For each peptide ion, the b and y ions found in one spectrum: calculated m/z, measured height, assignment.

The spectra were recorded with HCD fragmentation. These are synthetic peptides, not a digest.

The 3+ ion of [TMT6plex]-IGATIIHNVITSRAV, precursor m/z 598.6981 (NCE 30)
peak_mz = 118.0863 RelativeIntensity = 0.020 label = y1
peak_mz = 189.1234 RelativeIntensity = 0.010 label = y2
peak_mz = 343.2543 RelativeIntensity = 0.020 label = b1
peak_mz = 345.2245 RelativeIntensity = 0.010 label = y3
peak_mz = 400.2757 RelativeIntensity = 0.020 label = b2
peak_mz = 432.2565 RelativeIntensity = 0.050 label = y4
peak_mz = 468.2974 RelativeIntensity = 0.620 label = b7²⁺
peak_mz = 471.3128 RelativeIntensity = 0.020 label = b3
peak_mz = 498.7829 RelativeIntensity = 0.650 label = y9²⁺
peak_mz = 525.3189 RelativeIntensity = 1.000 label = b8²⁺
peak_mz = 533.3042 RelativeIntensity = 0.280 label = y5
peak_mz = 555.3250 RelativeIntensity = 0.080 label = y10²⁺
peak_mz = 572.3605 RelativeIntensity = 0.300 label = b4
peak_mz = 574.8531 RelativeIntensity = 0.580 label = b9²⁺
peak_mz = 631.3951 RelativeIntensity = 0.100 label = b10²⁺
peak_mz = 646.3882 RelativeIntensity = 0.700 label = y6
peak_mz = 681.9189 RelativeIntensity = 0.020 label = b11²⁺
peak_mz = 685.4446 RelativeIntensity = 0.700 label = b5
peak_mz = 725.4350 RelativeIntensity = 0.010 label = b12²⁺
peak_mz = 726.4201 RelativeIntensity = 0.040 label = y14²⁺
peak_mz = 745.4567 RelativeIntensity = 0.390 label = y7
peak_mz = 798.5287 RelativeIntensity = 0.860 label = b6
peak_mz = 859.4996 RelativeIntensity = 0.740 label = y8
peak_mz = 935.5876 RelativeIntensity = 0.020 label = b7
peak_mz = 996.5585 RelativeIntensity = 0.200 label = y9
peak_mz = 1109.6426 RelativeIntensity = 0.020 label = y10

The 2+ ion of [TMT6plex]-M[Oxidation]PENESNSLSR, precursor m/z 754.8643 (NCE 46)
peak_mz = 175.1190 RelativeIntensity = 1.000 label = y1
peak_mz = 262.1510 RelativeIntensity = 0.290 label = y2
peak_mz = 375.2350 RelativeIntensity = 0.180 label = y3
peak_mz = 377.2056 RelativeIntensity = 0.320 label = b1
peak_mz = 462.2671 RelativeIntensity = 0.290 label = y4
peak_mz = 576.3100 RelativeIntensity = 0.160 label = y5
peak_mz = 603.3010 RelativeIntensity = 0.100 label = b3
peak_mz = 663.3420 RelativeIntensity = 0.490 label = y6
peak_mz = 717.3439 RelativeIntensity = 0.140 label = b4
peak_mz = 792.3846 RelativeIntensity = 0.090 label = y7
peak_mz = 846.3865 RelativeIntensity = 0.100 label = b5
peak_mz = 906.4276 RelativeIntensity = 0.280 label = y8
peak_mz = 1035.4701 RelativeIntensity = 0.120 label = y9
peak_mz = 1132.5229 RelativeIntensity = 0.520 label = y10

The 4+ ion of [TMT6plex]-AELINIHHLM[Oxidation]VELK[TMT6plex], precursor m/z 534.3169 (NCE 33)
peak_mz = 245.1835 RelativeIntensity = 0.040 label = y2²⁺
peak_mz = 301.2073 RelativeIntensity = 0.040 label = b1
peak_mz = 376.2757 RelativeIntensity = 0.830 label = y1
peak_mz = 386.5591 RelativeIntensity = 0.020 label = b8³⁺
peak_mz = 424.2538 RelativeIntensity = 0.110 label = b9³⁺
peak_mz = 430.2499 RelativeIntensity = 0.400 label = b2
peak_mz = 473.2656 RelativeIntensity = 0.570 label = b10³⁺
peak_mz = 489.3598 RelativeIntensity = 1.000 label = y2
peak_mz = 506.2884 RelativeIntensity = 0.070 label = b11³⁺
peak_mz = 510.8056 RelativeIntensity = 0.150 label = b7²⁺
peak_mz = 543.3340 RelativeIntensity = 0.930 label = b3
peak_mz = 549.3026 RelativeIntensity = 0.090 label = b12³⁺
peak_mz = 557.8282 RelativeIntensity = 0.110 label = y7²⁺
peak_mz = 579.3351 RelativeIntensity = 0.490 label = b8²⁺
peak_mz = 618.4024 RelativeIntensity = 0.360 label = y3
peak_mz = 626.3577 RelativeIntensity = 0.190 label = y8²⁺
peak_mz = 635.8771 RelativeIntensity = 0.320 label = b9²⁺
peak_mz = 656.4180 RelativeIntensity = 0.210 label = b4
peak_mz = 682.8997 RelativeIntensity = 0.060 label = y9²⁺
peak_mz = 709.3948 RelativeIntensity = 0.460 label = b10²⁺
peak_mz = 717.4708 RelativeIntensity = 0.170 label = y4
peak_mz = 739.9212 RelativeIntensity = 0.190 label = y10²⁺
peak_mz = 758.9290 RelativeIntensity = 0.100 label = b11²⁺
peak_mz = 770.4610 RelativeIntensity = 0.200 label = b5
peak_mz = 796.4632 RelativeIntensity = 0.020 label = y11²⁺
peak_mz = 823.4503 RelativeIntensity = 0.100 label = b12²⁺
peak_mz = 864.5062 RelativeIntensity = 0.030 label = y5
peak_mz = 883.5450 RelativeIntensity = 0.070 label = b6
peak_mz = 977.5903 RelativeIntensity = 0.030 label = y6
peak_mz = 1020.6039 RelativeIntensity = 0.050 label = b7
peak_mz = 1114.6492 RelativeIntensity = 0.020 label = y7

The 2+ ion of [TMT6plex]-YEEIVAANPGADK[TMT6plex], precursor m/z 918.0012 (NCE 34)
peak_mz = 376.2757 RelativeIntensity = 0.890 label = y1
peak_mz = 393.2336 RelativeIntensity = 0.200 label = b1
peak_mz = 491.3027 RelativeIntensity = 0.160 label = y2
peak_mz = 522.2761 RelativeIntensity = 0.280 label = b2
peak_mz = 562.3398 RelativeIntensity = 0.060 label = y3
peak_mz = 619.3613 RelativeIntensity = 0.070 label = y4
peak_mz = 651.3187 RelativeIntensity = 0.620 label = b3
peak_mz = 716.4140 RelativeIntensity = 1.000 label = y5
peak_mz = 764.4028 RelativeIntensity = 0.610 label = b4
peak_mz = 830.4570 RelativeIntensity = 0.310 label = y6
peak_mz = 863.4712 RelativeIntensity = 0.560 label = b5
peak_mz = 901.4941 RelativeIntensity = 0.260 label = y7
peak_mz = 934.5083 RelativeIntensity = 0.440 label = b6
peak_mz = 972.5312 RelativeIntensity = 0.350 label = y8
peak_mz = 1005.5454 RelativeIntensity = 0.360 label = b7
peak_mz = 1071.5996 RelativeIntensity = 0.200 label = y9
peak_mz = 1119.5884 RelativeIntensity = 0.370 label = b8
peak_mz = 1184.6836 RelativeIntensity = 0.080 label = y10
peak_mz = 1313.7262 RelativeIntensity = 0.050 label = y11
peak_mz = 1344.6997 RelativeIntensity = 0.010 label = b11
peak_mz = 1442.7688 RelativeIntensity = 0.040 label = y12
peak_mz = 1459.7267 RelativeIntensity = 0.060 label = b12

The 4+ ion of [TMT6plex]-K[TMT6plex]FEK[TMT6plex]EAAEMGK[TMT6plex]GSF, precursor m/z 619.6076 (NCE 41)
peak_mz = 104.0514 RelativeIntensity = 0.110 label = M immonium
peak_mz = 166.0863 RelativeIntensity = 0.710 label = y1
peak_mz = 253.1183 RelativeIntensity = 0.160 label = y2
peak_mz = 294.2177 RelativeIntensity = 0.270 label = b1²⁺
peak_mz = 367.7519 RelativeIntensity = 0.130 label = b2²⁺
peak_mz = 407.6039 RelativeIntensity = 0.070 label = b4³⁺
peak_mz = 428.2334 RelativeIntensity = 0.030 label = y6²⁺
peak_mz = 432.2732 RelativeIntensity = 0.270 label = b3²⁺
peak_mz = 450.6180 RelativeIntensity = 0.710 label = b5³⁺
peak_mz = 474.2971 RelativeIntensity = 0.580 label = b6³⁺
peak_mz = 497.9761 RelativeIntensity = 0.480 label = b7³⁺
peak_mz = 540.9903 RelativeIntensity = 0.680 label = b8³⁺
peak_mz = 584.6705 RelativeIntensity = 0.130 label = b9³⁺
peak_mz = 587.4281 RelativeIntensity = 0.190 label = b1
peak_mz = 603.6776 RelativeIntensity = 0.090 label = b10³⁺
peak_mz = 667.3976 RelativeIntensity = 0.310 label = y4
peak_mz = 675.4235 RelativeIntensity = 0.360 label = b5²⁺
peak_mz = 710.9420 RelativeIntensity = 0.300 label = b6²⁺
peak_mz = 722.7636 RelativeIntensity = 0.050 label = b11³⁺
peak_mz = 724.4191 RelativeIntensity = 1.000 label = y5
peak_mz = 741.7708 RelativeIntensity = 0.050 label = b12³⁺
peak_mz = 746.4606 RelativeIntensity = 0.300 label = b7²⁺
peak_mz = 806.9421 RelativeIntensity = 0.080 label = y11²⁺
peak_mz = 810.9819 RelativeIntensity = 0.470 label = b8²⁺
peak_mz = 855.4596 RelativeIntensity = 0.380 label = y6
peak_mz = 863.5391 RelativeIntensity = 0.140 label = b3
peak_mz = 871.4634 RelativeIntensity = 0.050 label = y12²⁺
peak_mz = 876.5021 RelativeIntensity = 0.070 label = b9²⁺
peak_mz = 905.0128 RelativeIntensity = 0.140 label = b10²⁺
peak_mz = 944.9976 RelativeIntensity = 0.060 label = y13²⁺
peak_mz = 984.5022 RelativeIntensity = 0.180 label = y7
peak_mz = 1055.5393 RelativeIntensity = 0.140 label = y8
peak_mz = 1126.5764 RelativeIntensity = 0.120 label = y9
peak_mz = 1255.6190 RelativeIntensity = 0.040 label = y10

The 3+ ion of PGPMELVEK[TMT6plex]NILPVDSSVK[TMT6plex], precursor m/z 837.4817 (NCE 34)
peak_mz = 155.0815 RelativeIntensity = 0.054 label = b2
peak_mz = 252.1343 RelativeIntensity = 0.054 label = b3
peak_mz = 376.2757 RelativeIntensity = 0.324 label = y1
peak_mz = 383.1747 RelativeIntensity = 0.081 label = b4
peak_mz = 475.3441 RelativeIntensity = 0.054 label = y2
peak_mz = 480.7818 RelativeIntensity = 0.135 label = y7²⁺
peak_mz = 512.2173 RelativeIntensity = 0.135 label = b5
peak_mz = 562.3762 RelativeIntensity = 0.054 label = y3
peak_mz = 605.8388 RelativeIntensity = 0.189 label = b9²⁺
peak_mz = 625.3014 RelativeIntensity = 0.081 label = b6
peak_mz = 649.4082 RelativeIntensity = 0.243 label = y4
peak_mz = 662.8602 RelativeIntensity = 0.351 label = b10²⁺
peak_mz = 719.4023 RelativeIntensity = 0.432 label = b11²⁺
peak_mz = 724.3698 RelativeIntensity = 0.054 label = b7
peak_mz = 764.4351 RelativeIntensity = 0.189 label = y5
peak_mz = 775.9443 RelativeIntensity = 0.270 label = b12²⁺
peak_mz = 824.4707 RelativeIntensity = 0.054 label = b13²⁺
peak_mz = 829.5163 RelativeIntensity = 0.162 label = y11²⁺
peak_mz = 863.5035 RelativeIntensity = 0.054 label = y6
peak_mz = 894.0376 RelativeIntensity = 0.108 label = y12²⁺
peak_mz = 943.5718 RelativeIntensity = 0.162 label = y13²⁺
peak_mz = 960.5563 RelativeIntensity = 1.000 label = y7
peak_mz = 1000.1138 RelativeIntensity = 0.108 label = y14²⁺
peak_mz = 1064.6351 RelativeIntensity = 0.054 label = y15²⁺
peak_mz = 1073.6404 RelativeIntensity = 0.216 label = y8

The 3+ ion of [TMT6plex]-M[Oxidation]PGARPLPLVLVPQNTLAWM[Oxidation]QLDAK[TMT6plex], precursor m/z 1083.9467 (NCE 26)
peak_mz = 376.2757 RelativeIntensity = 0.200 label = y1
peak_mz = 377.2056 RelativeIntensity = 0.067 label = b1
peak_mz = 447.3128 RelativeIntensity = 0.200 label = y2
peak_mz = 562.3398 RelativeIntensity = 0.133 label = y3
peak_mz = 695.9257 RelativeIntensity = 0.267 label = b11²⁺
peak_mz = 745.4600 RelativeIntensity = 1.000 label = b12²⁺
peak_mz = 803.4824 RelativeIntensity = 0.133 label = y5
peak_mz = 880.9637 RelativeIntensity = 0.533 label = y13²⁺
peak_mz = 950.5178 RelativeIntensity = 0.133 label = y6
peak_mz = 965.5609 RelativeIntensity = 0.067 label = b16²⁺
peak_mz = 1022.1030 RelativeIntensity = 0.200 label = b17²⁺
peak_mz = 1057.6215 RelativeIntensity = 0.333 label = b18²⁺
peak_mz = 1136.5972 RelativeIntensity = 0.200 label = y7
peak_mz = 1150.6611 RelativeIntensity = 0.067 label = b19²⁺
peak_mz = 1207.6343 RelativeIntensity = 0.133 label = y8
peak_mz = 1437.7822 RelativeIntensity = 0.067 label = b24²⁺
peak_mz = 1489.9126 RelativeIntensity = 0.133 label = b12

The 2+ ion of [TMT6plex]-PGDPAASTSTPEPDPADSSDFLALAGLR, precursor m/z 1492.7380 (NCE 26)
peak_mz = 175.1190 RelativeIntensity = 0.040 label = y1
peak_mz = 288.2030 RelativeIntensity = 0.020 label = y2
peak_mz = 345.2245 RelativeIntensity = 0.020 label = y3
peak_mz = 416.2616 RelativeIntensity = 0.030 label = y4
peak_mz = 499.2714 RelativeIntensity = 1.000 label = b3
peak_mz = 667.3613 RelativeIntensity = 0.040 label = b5
peak_mz = 738.3984 RelativeIntensity = 0.060 label = b6
peak_mz = 860.5353 RelativeIntensity = 0.170 label = y8
peak_mz = 926.4781 RelativeIntensity = 0.020 label = b8
peak_mz = 1013.5101 RelativeIntensity = 0.030 label = b9
peak_mz = 1114.5577 RelativeIntensity = 0.140 label = b10
peak_mz = 1149.6262 RelativeIntensity = 0.210 label = y11
peak_mz = 1264.6532 RelativeIntensity = 0.020 label = y12
peak_mz = 1340.6532 RelativeIntensity = 0.080 label = b12
peak_mz = 1432.7430 RelativeIntensity = 0.380 label = y14
peak_mz = 1552.7328 RelativeIntensity = 0.220 label = b14
peak_mz = 1644.8228 RelativeIntensity = 0.040 label = y16
peak_mz = 1835.8496 RelativeIntensity = 0.020 label = b17
peak_mz = 1870.9181 RelativeIntensity = 0.020 label = y18
peak_mz = 1922.8817 RelativeIntensity = 0.020 label = b18